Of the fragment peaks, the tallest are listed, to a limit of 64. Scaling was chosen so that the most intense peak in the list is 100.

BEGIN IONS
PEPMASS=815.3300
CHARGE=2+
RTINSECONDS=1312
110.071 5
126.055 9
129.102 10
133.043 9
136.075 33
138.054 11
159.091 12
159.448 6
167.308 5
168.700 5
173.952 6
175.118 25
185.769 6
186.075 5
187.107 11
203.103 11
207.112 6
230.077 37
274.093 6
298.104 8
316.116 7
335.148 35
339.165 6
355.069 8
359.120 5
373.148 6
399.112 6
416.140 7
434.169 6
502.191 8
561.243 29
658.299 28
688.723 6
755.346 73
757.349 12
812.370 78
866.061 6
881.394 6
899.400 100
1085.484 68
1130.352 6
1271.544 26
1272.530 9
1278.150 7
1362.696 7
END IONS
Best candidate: NDEGEWSGPPPEC[Carbamidomethyl]R
Certainty: firm
PTMs: carbamidomethylation on C13
Chemical formula: C67H96N20O26S
Intensity explained: 74%
From protein: Complement decay-accelerating factor (CD55, P08174)
Fragment ions:
175.118 y1
335.148 y2
561.243 y4
658.299 y5
755.346 y6
812.370 y7
899.400 y8
1085.484 y9
1271.544 y11
230.077 b2
359.120 b3
416.140 b4
881.394 y8-H2O
399.112 b4-NH3
298.104 internal EGE-H2O
316.116 internal EGE
339.165 internal SGPP
373.148 internal GEW
502.191 internal EGEW
133.043 Imm-C(cam)
159.091 Imm-W

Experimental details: organism=Homo sapiens. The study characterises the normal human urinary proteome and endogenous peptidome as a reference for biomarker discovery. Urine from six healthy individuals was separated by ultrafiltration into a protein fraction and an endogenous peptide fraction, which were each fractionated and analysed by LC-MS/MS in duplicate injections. Sample conditions: material: urine; clinical group: healthy; extract: protein fraction (ultrafiltration retentate, digested); fraction: fraction 3-5; method: LC-MS/MS, Q Exactive. Spectra were acquired by HCD fragmentation.